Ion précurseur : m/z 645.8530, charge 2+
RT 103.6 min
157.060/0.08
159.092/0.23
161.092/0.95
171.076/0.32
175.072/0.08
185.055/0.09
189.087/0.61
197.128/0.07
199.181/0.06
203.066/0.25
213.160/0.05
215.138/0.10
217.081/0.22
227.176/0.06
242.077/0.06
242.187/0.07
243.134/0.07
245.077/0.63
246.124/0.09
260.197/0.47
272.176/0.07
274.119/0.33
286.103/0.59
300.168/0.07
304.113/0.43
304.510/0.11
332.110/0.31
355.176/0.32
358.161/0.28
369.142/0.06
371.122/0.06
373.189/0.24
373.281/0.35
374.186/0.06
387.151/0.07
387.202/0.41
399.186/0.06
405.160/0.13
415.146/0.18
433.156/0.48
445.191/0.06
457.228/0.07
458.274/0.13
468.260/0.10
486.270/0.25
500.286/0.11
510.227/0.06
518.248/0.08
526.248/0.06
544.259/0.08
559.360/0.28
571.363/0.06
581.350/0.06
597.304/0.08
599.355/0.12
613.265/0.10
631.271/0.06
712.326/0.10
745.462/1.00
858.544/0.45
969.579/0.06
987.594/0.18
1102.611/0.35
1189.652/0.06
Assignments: 260.197 = y2, 373.281 = y3, 559.360 = y4, 745.462 = y6, 858.544 = y7, 987.594 = y8, 1102.611 = y9, 1189.652 = y10, 189.087 = b2, 304.113 = b3, 433.156 = b4, 242.187 = y2-H2O, 969.579 = y8-H2O, 171.076 = b2-H2O, 286.103 = b3-H2O, 415.146 = b4-H2O, 161.092 = a2, 405.160 = a4, 175.072 = int. SD-CO, 185.055 = int. SD-H2O, 199.181 = int. LL-CO, 203.066 = int. SD, 213.160 = int. IV, 215.138 = int. EI-CO, 217.081 = int. DE-CO, 227.176 = int. LL, 243.134 = int. EI, 245.077 = int. DE, 246.124 = int. SW-CO, 272.176 = int. WL-CO, 274.119 = int. SW, 300.168 = int. WL, 332.110 = int. SDE, 355.176 = int. VSW-H2O, 358.161 = int. DEI, 373.189 = int. VSW, 387.202 = int. SWL, 445.191 = int. SDEI, 457.228 = int. DEIV, 486.270 = int. IVSW, 500.286 = int. SWLL, 159.092 = Imm-W
Peptide: TSDEIVSWLLK
ID confidence: almost certain, 99%
Modified residues: none | Molecular formula: C59H95N13O19 | Calculated monoisotopic mass: 1289.6867 Da | Matched intensity: 87% | Cleavages seen: 8 of 10 | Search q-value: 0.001

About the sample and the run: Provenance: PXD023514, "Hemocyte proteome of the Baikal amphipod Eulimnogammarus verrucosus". Protease used: trypsin. Mass spectrometer used: Q Exactive.